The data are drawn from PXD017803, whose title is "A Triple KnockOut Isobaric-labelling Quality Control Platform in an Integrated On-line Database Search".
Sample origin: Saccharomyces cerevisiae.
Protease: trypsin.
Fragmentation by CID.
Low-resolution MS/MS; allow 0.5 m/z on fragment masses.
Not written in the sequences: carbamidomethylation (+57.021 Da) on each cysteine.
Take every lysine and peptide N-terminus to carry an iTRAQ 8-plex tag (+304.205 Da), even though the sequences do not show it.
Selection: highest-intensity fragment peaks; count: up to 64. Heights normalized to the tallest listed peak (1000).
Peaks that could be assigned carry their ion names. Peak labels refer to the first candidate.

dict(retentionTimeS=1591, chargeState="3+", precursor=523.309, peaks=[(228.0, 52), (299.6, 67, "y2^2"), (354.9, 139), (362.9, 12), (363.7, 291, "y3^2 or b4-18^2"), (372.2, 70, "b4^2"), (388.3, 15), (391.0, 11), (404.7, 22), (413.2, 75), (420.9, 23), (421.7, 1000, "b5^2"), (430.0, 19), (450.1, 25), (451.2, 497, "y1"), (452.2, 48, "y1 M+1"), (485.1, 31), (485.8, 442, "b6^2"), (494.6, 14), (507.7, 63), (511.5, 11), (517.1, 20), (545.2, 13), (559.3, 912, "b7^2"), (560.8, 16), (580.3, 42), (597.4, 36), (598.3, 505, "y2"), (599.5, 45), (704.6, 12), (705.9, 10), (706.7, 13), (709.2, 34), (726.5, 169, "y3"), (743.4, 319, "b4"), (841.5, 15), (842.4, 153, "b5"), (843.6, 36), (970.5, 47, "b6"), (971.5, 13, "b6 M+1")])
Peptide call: GFAYVQFK
Confidence: secure, 99%
Formula: C62[13C]14H114N16[15N]2O17; Calculated monoisotopic mass: 1566.9020 Da; Matched intensity: 85%; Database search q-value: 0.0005; Source protein: Nucleolar protein 12 (NOP12, Q08208); Position in protein: 321-328; Organism: Saccharomyces cerevisiae; Observed mass: 1566.905 Da; Order not shown by the fragments: G1-Y4